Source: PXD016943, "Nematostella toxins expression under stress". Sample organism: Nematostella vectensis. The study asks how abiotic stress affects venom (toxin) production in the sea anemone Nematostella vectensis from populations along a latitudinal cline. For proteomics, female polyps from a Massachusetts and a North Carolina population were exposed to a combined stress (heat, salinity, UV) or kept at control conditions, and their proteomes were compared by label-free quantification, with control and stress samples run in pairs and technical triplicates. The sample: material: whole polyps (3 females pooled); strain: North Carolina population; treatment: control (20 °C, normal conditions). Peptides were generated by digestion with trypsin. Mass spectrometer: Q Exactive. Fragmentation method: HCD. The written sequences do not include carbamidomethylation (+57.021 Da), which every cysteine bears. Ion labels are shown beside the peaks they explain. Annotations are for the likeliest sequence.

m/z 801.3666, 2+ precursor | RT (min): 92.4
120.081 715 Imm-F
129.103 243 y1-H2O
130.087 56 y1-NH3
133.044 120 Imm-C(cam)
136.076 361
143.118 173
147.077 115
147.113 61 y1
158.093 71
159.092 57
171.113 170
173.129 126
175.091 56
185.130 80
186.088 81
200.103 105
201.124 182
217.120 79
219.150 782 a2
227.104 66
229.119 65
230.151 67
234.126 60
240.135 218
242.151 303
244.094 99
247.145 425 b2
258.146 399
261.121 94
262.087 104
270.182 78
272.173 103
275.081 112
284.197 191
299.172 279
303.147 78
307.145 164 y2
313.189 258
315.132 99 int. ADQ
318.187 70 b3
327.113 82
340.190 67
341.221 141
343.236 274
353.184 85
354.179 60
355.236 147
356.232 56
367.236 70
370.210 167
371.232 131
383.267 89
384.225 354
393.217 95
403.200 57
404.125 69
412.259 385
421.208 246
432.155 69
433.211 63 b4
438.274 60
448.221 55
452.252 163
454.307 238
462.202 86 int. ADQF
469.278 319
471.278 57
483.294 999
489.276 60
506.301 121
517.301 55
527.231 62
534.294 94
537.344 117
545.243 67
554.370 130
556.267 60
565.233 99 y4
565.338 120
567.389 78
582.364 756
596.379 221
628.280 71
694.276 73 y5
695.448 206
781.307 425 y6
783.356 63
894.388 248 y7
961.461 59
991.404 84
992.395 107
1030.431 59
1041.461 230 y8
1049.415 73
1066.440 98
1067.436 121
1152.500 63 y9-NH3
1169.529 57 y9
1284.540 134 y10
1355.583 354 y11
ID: FVADQFISEEECK
Conf.: 0.99
Explained intensity: 28%; Backbone bonds with an ion: 10 of 12; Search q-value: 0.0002; Protein match: procollagen-proline 3-dioxygenase (NEMVEDRAFT_v1g182009, A7RU51); Position in protein: 245-257; Species: Nematostella vectensis